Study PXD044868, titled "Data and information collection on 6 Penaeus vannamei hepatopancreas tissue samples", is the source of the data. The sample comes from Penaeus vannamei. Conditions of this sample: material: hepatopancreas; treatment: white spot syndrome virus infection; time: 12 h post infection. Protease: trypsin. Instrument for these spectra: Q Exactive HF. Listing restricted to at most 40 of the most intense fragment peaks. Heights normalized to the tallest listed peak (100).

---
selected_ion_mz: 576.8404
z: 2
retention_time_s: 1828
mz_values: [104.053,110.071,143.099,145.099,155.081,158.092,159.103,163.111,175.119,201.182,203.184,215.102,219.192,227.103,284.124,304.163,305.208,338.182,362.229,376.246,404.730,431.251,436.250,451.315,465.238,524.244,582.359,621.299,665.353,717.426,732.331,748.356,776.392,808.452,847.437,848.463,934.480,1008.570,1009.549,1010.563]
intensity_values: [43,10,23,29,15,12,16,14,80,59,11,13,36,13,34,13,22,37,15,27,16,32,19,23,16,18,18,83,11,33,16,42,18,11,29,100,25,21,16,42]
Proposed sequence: [+304.2054]-MAASISLR
Assignment confidence: tentative, 55%
Runners-up: none of these [tentative, 45%]
Measured neutral mass: 1151.666 Da
Fragment annotation: y1 at 175.119 | y7 at 717.426 | b1 at 436.250 | b4 at 665.353 | y1-NH3 at 158.092 | Imm-M at 104.053